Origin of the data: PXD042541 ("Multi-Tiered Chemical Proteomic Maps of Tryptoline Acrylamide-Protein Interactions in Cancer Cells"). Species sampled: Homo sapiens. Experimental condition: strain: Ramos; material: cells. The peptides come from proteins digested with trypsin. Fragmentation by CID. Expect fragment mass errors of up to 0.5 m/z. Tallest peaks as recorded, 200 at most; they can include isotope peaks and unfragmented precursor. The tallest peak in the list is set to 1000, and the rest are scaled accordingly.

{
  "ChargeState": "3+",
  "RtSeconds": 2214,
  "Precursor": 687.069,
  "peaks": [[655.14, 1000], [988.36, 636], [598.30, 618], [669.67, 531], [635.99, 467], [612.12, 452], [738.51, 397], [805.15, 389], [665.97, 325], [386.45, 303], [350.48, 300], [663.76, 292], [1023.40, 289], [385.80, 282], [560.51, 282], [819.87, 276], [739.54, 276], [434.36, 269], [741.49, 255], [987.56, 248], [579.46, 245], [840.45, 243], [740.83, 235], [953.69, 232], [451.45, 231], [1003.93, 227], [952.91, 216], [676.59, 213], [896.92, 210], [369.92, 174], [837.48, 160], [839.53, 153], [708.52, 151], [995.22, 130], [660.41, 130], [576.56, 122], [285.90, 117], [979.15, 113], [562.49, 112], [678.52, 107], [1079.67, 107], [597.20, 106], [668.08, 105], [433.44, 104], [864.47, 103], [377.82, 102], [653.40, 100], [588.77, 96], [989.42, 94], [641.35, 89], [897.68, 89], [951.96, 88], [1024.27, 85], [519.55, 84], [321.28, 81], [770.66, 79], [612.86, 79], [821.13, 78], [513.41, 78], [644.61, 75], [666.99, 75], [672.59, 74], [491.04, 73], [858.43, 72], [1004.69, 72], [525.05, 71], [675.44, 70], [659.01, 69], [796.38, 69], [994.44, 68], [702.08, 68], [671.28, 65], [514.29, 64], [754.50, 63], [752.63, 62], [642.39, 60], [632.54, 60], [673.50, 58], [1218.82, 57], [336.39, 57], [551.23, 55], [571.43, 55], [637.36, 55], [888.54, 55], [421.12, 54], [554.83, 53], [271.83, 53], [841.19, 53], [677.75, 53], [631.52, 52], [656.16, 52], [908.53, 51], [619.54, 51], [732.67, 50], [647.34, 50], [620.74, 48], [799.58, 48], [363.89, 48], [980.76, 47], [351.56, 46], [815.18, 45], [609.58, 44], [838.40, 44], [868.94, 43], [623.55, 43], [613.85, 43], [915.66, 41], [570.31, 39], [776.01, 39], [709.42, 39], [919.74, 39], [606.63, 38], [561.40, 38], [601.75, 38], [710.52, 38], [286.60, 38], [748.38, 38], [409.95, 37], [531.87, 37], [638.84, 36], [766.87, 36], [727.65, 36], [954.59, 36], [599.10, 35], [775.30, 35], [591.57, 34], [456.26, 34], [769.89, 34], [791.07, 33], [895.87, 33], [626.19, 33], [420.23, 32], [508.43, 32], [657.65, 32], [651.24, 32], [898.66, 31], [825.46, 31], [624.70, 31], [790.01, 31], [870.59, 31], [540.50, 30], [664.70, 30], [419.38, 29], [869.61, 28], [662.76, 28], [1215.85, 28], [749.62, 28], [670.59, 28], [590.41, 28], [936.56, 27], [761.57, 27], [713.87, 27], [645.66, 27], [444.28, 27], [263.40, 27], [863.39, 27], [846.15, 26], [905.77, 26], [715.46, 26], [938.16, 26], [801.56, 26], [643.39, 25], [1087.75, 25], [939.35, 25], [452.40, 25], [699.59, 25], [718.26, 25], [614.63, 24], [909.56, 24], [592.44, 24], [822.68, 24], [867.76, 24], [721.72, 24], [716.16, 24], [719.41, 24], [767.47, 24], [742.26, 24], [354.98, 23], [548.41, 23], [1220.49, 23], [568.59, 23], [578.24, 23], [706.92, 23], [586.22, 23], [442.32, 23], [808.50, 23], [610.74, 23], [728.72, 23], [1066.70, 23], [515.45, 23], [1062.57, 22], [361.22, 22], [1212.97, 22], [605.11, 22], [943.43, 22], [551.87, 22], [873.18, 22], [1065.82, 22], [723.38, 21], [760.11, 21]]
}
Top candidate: (+304.21)-HQAILLGNAEEQK(+304.21) - confident
Chemical formula: C78[13C]14H153N21[15N]4O27
Monoisotopic mass: 2058.1719 Da
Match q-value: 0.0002
Source protein: Abnormal spindle-like microcephaly-associated protein (ASPM, Q8IZT6)
Residues: 132-144
Measured neutral mass: 2058.185 Da
Order not fixed by the main ion series: none
Annotation:
* 285.90 = b2^2+
* 321.28 = b3^2+
* 377.82 = b4^2+
* 434.36 = b5^2+ or y1-NH3
* 442.32 = b1
* 451.45 = y1
* 452.40 = y1 isotope
* 519.55 = b7^2+
* 570.31 = b2
* 576.56 = b8^2+
* 579.46 = y2
* 597.20 = y8^2+
* 612.12 = b9^2+
* 641.35 = b3
* 653.40 = y9^2+
* 676.59 = b10^2+
* 708.52 = y3
* 709.42 = y3 isotope
* 740.83 = b11^2+
* 754.50 = b4
* 805.15 = b12^2+
* 837.48 = y4
* 838.40 = y4 isotope
* 839.53 = a5
* 908.53 = y5
* 909.56 = y5 isotope
* 1079.67 = y7